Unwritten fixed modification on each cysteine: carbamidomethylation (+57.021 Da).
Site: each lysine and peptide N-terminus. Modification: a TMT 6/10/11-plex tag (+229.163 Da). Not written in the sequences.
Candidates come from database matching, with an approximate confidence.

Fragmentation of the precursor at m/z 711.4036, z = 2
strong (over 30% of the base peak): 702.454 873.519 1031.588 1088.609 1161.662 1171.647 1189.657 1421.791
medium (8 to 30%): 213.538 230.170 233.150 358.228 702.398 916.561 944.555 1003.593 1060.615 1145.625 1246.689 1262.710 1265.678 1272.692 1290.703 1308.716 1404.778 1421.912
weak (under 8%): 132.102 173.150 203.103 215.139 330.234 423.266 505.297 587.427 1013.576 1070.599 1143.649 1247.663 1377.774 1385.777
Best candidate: KDGNASGTTL (99%)
Precursor error: -0.1 ppm | Bond coverage: 8 of 9 | Specificity: one end was not made by the enzyme
Labelled peaks: y1 (132.102), int TT (203.103), y2-H2O (215.139), intact tag (230.170), y2 (233.150), b1 (587.427), prec-H2O++ (702.398), b2 (702.454), b4 (873.519), a5 (916.561), b5 (944.555), a6 (1003.593), b6-H2O (1013.576), b6 (1031.588), a7 (1060.615), b7-H2O (1070.599), b7 (1088.609), a8 (1161.662), b8-H2O (1171.647), b8 (1189.657), a9 (1262.710), b9-H2O (1272.692), b9 (1290.703), prec (1421.791)

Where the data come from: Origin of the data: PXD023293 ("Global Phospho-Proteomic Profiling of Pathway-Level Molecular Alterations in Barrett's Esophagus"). Derived from Homo sapiens. Conditions of this sample: material: esophageal biopsy; multiplexed: Barrett's esophagus, paired adjacent normal and non-Barrett's control biopsies. The proteins had been digested by trypsin. Spectra were acquired on Q Exactive HF-X. Fragments with a clear isotope pattern were recalculated as singly charged ions.